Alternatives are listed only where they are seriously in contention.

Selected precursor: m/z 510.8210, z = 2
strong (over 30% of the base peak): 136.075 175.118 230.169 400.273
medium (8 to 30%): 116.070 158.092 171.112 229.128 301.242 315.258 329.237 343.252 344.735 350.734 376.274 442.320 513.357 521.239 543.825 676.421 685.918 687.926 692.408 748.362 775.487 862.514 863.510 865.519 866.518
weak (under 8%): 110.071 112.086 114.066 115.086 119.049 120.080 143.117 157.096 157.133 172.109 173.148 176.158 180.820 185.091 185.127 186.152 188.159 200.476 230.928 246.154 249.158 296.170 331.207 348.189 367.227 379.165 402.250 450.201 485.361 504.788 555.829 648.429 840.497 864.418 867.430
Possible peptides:
  [TMT6plex]-VALYVAR	fairly high, 95%
Theoretical neutral mass: 1019.6331 Da | Share of listed intensity explained: 55% | Backbone bonds with an ion: 6 of 6 | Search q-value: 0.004
Ion assignments:
mz,ion
175.118,y1
246.154,y2
692.408,y6
329.237,b1
400.273,b2
513.357,b3
676.421,b4
775.487,b5
158.092,y1-17
229.128,y2-17
301.242,a1
485.361,a3
648.429,a4
348.189,int. ALY
112.086,Imm-R-17
136.075,Imm-Y
230.169,intact tag

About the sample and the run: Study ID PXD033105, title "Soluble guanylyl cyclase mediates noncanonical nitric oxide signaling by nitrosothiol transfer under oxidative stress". Species in the dataset: Mus musculus and Rattus norvegicus. Peptides were generated by digestion with trypsin. The mass spectrometer used for acquisition was Q Exactive HF.